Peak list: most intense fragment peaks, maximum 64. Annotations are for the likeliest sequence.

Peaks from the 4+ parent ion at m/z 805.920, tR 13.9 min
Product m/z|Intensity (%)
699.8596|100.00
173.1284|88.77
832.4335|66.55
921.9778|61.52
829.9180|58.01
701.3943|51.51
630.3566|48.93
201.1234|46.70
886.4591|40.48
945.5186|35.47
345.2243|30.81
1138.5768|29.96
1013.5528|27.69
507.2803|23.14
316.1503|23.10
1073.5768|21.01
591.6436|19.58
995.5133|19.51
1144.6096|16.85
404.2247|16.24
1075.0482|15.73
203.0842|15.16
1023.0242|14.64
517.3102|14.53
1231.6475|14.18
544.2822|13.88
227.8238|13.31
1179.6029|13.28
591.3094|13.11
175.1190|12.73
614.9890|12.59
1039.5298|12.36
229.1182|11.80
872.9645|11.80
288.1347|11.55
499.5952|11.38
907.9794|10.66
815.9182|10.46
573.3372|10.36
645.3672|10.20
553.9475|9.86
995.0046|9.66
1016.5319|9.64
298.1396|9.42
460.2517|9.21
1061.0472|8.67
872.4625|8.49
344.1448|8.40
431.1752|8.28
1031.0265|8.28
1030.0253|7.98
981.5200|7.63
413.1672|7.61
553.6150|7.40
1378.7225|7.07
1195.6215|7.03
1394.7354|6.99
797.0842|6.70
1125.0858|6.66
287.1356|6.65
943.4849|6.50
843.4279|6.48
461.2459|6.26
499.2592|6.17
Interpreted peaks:
175.1190: y1 +R
345.2243: y3 +GI
460.2517: y4 +D
573.3372: y5 +L
630.3566: y6 +G
701.3943: y7 +A
832.4335: y8 +M
945.5186: y9 +L
1073.5768: y10 +Q
1144.6096: y11 +A
1231.6475: y12 +S
1378.7225: y13 +F
1013.5528: b8
507.2803: b8 2+
699.8596: b12 2+
499.2592: b13 3+ +P
829.9180: b14 2+ +Y
553.6150: b14 3+
886.4591: b15 2+ +L
591.3094: b15 3+
921.9778: b16 2+ +A
614.9890: b16 3+
995.5133: b17 2+ +F
1138.5768: b20 2+ +SAQ
797.0842: b21 3+ +L
1030.0253: b18-H2O 2+
201.1234: internal LD-CO
203.0842: internal MA
229.1182: internal LD
287.1356: internal SAQ
553.9475: b14 3+ 13C
591.6436: b15 3+ 13C
Rank 1: RLEFRVPDPSSNPYLAFSAQLMAGLDGIR
Posterior probability: 0.99
Close rivals: none in contention
Molecular formula: C144H226N40O42S
Theoretical neutral mass: 3219.6499 Da
Intensity explained: 67%
Bond coverage: 17 of 28

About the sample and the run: Recorded for this sample: material: bacterial colonies isolated from retail chicken meat; medium: selective agar, microaerobic, 37 °C; extract: whole-cell lysate, in-gel trypsin digest. Proteins were cut into peptides with trypsin. MS instrument: Orbitrap Exploris 240.